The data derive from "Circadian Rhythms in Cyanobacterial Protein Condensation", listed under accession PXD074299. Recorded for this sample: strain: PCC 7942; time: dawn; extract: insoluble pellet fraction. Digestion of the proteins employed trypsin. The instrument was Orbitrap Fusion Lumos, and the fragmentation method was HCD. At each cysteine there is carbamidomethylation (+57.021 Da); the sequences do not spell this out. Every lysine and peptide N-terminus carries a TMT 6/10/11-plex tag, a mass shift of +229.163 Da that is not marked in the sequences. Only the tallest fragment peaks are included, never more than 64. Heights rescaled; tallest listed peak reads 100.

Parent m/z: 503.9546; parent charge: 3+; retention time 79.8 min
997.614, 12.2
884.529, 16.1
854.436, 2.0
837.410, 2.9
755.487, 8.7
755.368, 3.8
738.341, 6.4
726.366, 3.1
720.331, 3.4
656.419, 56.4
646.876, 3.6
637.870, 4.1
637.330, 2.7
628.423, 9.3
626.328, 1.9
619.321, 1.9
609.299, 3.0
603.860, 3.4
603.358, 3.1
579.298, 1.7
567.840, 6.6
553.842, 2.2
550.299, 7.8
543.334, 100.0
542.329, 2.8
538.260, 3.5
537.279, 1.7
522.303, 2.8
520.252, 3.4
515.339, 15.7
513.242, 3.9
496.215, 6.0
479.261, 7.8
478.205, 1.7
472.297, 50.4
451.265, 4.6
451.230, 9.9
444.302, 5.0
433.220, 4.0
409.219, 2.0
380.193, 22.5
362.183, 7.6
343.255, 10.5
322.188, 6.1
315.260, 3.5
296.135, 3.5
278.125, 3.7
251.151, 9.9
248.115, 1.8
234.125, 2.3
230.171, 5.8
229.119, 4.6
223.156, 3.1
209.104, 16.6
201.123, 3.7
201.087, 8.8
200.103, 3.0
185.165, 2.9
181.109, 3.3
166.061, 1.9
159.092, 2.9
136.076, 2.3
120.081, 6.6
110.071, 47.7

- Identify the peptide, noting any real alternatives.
  #1 LEALVELHASQA (prob. 0.99)

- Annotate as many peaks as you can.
  immonium H (110.07); internal HA-CO (181.11); y2-H2O (200.10); y2-NH3 (201.09); internal VE-CO (201.12); internal HA (209.10); internal LH-CO (223.16); internal VE (229.12); whole tag (230.17); internal LH (251.15); internal HAS-H2O (278.13); internal HAS (296.14); a1 (315.26); internal LHA (322.19); b1 (343.26); internal ELH-H2O (362.18); internal ELH (380.19); internal LHAS (409.22); a2 (444.30); internal ELHA (451.23); b2 (472.30); internal VELH (479.26); y5-NH3 (496.22); y5 (513.24); a3 (515.34); b3 (543.33); b8++ (567.84); b9++ (603.36); b9++ 13C (603.86); y6-NH3 (609.30); y6 (626.33); a4 (628.42); b10-H2O++ (637.87); b10++ (646.88); b4 (656.42); y7-NH3 (738.34); y7 (755.37); b5 (755.49); y8-NH3 (837.41); y8 (854.44); b6 (884.53); b7 (997.61)

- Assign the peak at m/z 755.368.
  That's y7 at m/z 755.368, in other words the last 7 residues (ELHASQA), charge 1+.

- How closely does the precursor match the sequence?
  Error in ppm: +1.2 (calculated m/z 503.9540).

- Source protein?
  HAD-superfamily hydrolase subfamily IA, variant 3 (Synpcc7942_1885, Q31M04), residues 244 to 255.